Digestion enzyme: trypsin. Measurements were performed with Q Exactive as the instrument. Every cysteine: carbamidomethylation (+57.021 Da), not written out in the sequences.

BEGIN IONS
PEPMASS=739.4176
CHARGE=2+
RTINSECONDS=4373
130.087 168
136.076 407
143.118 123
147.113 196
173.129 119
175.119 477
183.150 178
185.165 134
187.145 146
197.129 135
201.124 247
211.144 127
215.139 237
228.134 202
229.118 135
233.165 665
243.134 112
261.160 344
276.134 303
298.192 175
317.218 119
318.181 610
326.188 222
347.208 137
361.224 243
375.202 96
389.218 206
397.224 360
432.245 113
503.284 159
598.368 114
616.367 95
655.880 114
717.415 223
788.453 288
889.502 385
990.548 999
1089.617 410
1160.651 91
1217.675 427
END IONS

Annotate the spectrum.
ion	m/z
y1 +K	147.113
y3 +AV	317.218
y4 +D	432.245
y5 +A	503.284
y6 +L	616.367
y7 +T	717.415
y8 +A	788.453
y9 +T	889.502
y10 +T	990.548
y11 +V	1089.617
y12 +A	1160.651
y13 +G	1217.675
b2 +LF	261.160
b3 +G	318.181
b4 +A	389.218
y1-NH3	130.087
a2	233.165
a4	361.224
int(VT-CO)	173.129
int(TL-CO)	187.145
int(TL-H2O)	197.129
int(VT)	201.124
int(TL)	215.139
int(GAV)	228.134
int(FGA)	276.134
int(FGAV)	375.202

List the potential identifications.
LFGAVTTATLADAVK (prob. 0.99)